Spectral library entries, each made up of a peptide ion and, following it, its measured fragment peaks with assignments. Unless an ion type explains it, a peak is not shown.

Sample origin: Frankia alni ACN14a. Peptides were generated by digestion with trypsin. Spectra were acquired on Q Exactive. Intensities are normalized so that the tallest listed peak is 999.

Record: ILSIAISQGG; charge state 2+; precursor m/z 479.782
76.04; 105 y1
84.05; 71 Imm-Q-NH3
86.10; 999 Imm-L/I
101.07; 112 Imm-Q
133.06; 255 y2
199.18; 368 a2
227.18; 193 b2
243.11; 66 y3-H2O
244.09; 75 y3-NH3
254.15; 45 int. SIA-H2O
261.12; 44 y3
272.16; 210 int. SIA
296.20; 135 b3-H2O
298.21; 69 int. IAI
314.21; 80 b3
331.13; 120 y4-NH3
348.15; 104 y4
385.24; 227 int. LSIA
470.33; 45 a5
498.33; 121 b5
Assignment confidence: 0.95

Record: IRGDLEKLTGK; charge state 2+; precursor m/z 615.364
86.10; 589 Imm-L/I
129.10; 999 y1-H2O
147.11; 322 y1
186.12; 178 y2-H2O
204.13; 755 y2
305.18; 838 y3
418.27; 299 y4
442.24; 225 b4
454.27; 275 b8-H2O^2
463.28; 224 b8^2
513.80; 252 b9^2
542.31; 182 b10^2
684.36; 382 b6
812.46; 504 b7
897.55; 163 a8
907.53; 180 b8-H2O
925.55; 373 b8
1008.59; 177 b9-H2O
Assignment confidence: 0.99

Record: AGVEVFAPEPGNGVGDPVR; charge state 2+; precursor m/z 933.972
129.10; 44 int. GV-CO
157.10; 25 int. GV
175.12; 57 y1
201.12; 22 int. VE-CO
227.10; 22 int. PE
228.13; 91 b3
229.12; 52 int. VE
286.14; 46 int. GVE
312.16; 19 int. DPV
318.18; 23 int. VFA
328.19; 26 int. VEV
329.18; 27 a4
339.17; 44 b4-H2O
357.18; 157 b4
371.24; 415 y3
385.21; 20 int. GVEV
456.25; 78 b5
484.25; 42 y10^2
543.29; 29 y5
597.30; 52 y12^2
603.31; 56 b6
632.81; 20 y13^2
646.35; 39 a7
656.34; 20 b7-H2O
674.35; 40 b7
699.38; 38 y7
967.50; 314 y10
1096.54; 33 y11
1176.56; 30 y12-NH3
1193.59; 999 y12
1264.63; 309 y13
1411.70; 254 y14
1510.77; 43 y15
Assignment confidence: 0.99

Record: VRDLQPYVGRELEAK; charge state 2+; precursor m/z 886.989
129.10; 69 y1-H2O
218.15; 65 y2
239.15; 151 b2-NH3
256.18; 47 b2
354.17; 32 b3-NH3
371.20; 247 b3
612.35; 155 b5
657.35; 52 b11^2
778.42; 404 b13^2
813.94; 50 b14^2
872.47; 43 b7
877.98; 436 precursor-H2O^2
878.48; 999 precursor-NH3^2
1161.64; 206 y10
1402.77; 154 y12
1517.80; 138 y13
Assignment confidence: 0.99

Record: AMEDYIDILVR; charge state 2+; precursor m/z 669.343
102.06; 65 Imm-E
104.05; 86 Imm-M
136.08; 192 Imm-Y
175.09; 999 a2
175.12; 272 y1
185.17; 27 int. LV-CO
199.18; 29 int. IL-CO
203.09; 511 b2
213.16; 33 int. LV
227.07; 42 int. ED-H2O
227.18; 55 int. IL
233.10; 49 int. ME-CO
245.08; 89 int. ED
261.09; 81 int. ME
274.19; 113 y2
279.10; 34 int. DY
332.13; 47 b3
342.20; 37 int. IDI
370.25; 27 y3-NH3
376.12; 85 int. MED
387.27; 195 y3
390.13; 32 int. EDY-H2O
392.18; 36 int. DYI
408.14; 55 int. EDY
447.16; 74 b4
500.36; 382 y4
582.22; 35 a5
610.22; 27 b5
615.38; 539 y5
728.47; 474 y6
891.53; 371 y7
1006.56; 436 y8
1117.59; 91 y9-H2O
1135.60; 543 y9
Assignment confidence: 0.99